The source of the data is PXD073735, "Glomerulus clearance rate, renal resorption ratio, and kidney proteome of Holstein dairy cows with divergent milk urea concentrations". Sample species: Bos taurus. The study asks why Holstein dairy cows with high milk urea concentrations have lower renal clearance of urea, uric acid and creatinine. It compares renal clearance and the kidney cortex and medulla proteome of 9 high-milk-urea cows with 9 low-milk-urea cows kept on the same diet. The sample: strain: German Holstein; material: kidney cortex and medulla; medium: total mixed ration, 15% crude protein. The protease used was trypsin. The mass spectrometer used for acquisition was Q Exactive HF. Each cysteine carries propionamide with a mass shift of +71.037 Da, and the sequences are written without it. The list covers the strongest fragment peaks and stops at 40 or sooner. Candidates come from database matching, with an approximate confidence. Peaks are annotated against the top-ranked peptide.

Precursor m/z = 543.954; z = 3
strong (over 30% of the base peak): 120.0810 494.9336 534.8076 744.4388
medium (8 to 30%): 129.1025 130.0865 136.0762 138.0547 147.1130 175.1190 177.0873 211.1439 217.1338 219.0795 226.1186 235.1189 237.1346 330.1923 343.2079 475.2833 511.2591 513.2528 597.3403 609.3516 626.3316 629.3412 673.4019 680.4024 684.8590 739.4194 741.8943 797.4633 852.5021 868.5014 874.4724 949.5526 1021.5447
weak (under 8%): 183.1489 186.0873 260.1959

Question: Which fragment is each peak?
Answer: y1 +K = 147.1130 | y2 +L = 260.1959 | y5 +FTT = 609.3516 | y6 +A = 680.4024 | y8 +GH = 874.4724 | y9 +F = 1021.5447 | y11^2+ +HV = 629.3412 | y13^2+ +PQ = 741.8943 | y13^3+ = 494.9336 | b9^2+ = 511.2591 | y1-H2O = 129.1025 | y1-NH3 = 130.0865 | y12-NH3^2+ = 684.8590 | a2 = 217.1338 | immonium F = 120.0810

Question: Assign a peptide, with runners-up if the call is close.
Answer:
1) FPQHVFGHAFTTLK: 0.99